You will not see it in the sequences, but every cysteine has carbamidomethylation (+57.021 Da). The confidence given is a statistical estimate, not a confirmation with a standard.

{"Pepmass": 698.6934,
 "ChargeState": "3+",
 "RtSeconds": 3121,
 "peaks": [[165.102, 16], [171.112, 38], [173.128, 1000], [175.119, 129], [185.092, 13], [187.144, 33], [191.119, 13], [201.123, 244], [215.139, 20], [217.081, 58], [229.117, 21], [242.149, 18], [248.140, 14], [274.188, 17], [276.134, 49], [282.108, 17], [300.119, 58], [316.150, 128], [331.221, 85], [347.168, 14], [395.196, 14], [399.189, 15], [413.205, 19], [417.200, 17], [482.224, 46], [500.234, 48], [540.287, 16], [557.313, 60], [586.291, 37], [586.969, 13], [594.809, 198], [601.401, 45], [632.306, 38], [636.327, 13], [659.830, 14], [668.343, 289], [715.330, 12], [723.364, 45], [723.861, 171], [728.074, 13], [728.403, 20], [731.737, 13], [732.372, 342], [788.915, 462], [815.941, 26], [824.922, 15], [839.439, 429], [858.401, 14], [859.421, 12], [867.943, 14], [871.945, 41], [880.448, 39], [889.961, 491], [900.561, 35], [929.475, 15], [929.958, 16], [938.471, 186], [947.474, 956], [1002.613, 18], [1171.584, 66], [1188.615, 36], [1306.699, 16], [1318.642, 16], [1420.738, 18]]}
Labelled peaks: 173.128 [a2], 175.119 [y1], 187.144 [int TL-CO], 201.123 [b2], 215.139 [int TL], 217.081 [int DT], 229.117 [int LD], 242.149 [int LQ], 248.140 [int QF-CO], 276.134 [int QF], 316.150 [b3], 331.221 [y2], 399.189 [b4-H2O], 417.200 [b4], 500.234 [b5-H2O], 540.287 [y4-NH3], 557.313 [y4], 586.291 [y8-NH3^2+], 594.809 [y8^2+], 632.306 [int PYK(+114.04)E], 659.830 [y9-NH3^2+], 668.343 [y9^2+], 723.364 [y10-H2O^2+], 723.861 [y10-NH3^2+], 732.372 [y10^2+], 788.915 [y11^2+], 839.439 [y12^2+], 858.401 [int PYK(+114.04)EPE], 889.961 [y13^2+], 938.471 [y14-H2O^2+], 947.474 [y14^2+], 1171.584 [y8-NH3], 1188.615 [y8], 1318.642 [y9-NH3]
Interpretation: SLDTTLQFPYK(+114.04)EPERR, probability 0.99
PTMs: a diglycine remnant of ubiquitin on K11 | Calculated monoisotopic mass: 2093.0542 Da | Precursor error: +2.0 ppm | Protein: Proto-oncogene vav (Vav1, P27870) | Protein positions: 756-771

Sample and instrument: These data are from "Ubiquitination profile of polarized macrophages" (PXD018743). Sample: Mus musculus. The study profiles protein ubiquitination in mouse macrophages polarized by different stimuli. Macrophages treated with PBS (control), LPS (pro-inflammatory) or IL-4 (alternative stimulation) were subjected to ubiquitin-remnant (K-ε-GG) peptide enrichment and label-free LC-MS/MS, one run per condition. Sample conditions: material: macrophages; treatment: interleukin-4; extract: K-ε-GG ubiquitin remnant peptide enrichment. The proteins were cleaved with trypsin. Instrument: Q Exactive; fragmentation: HCD.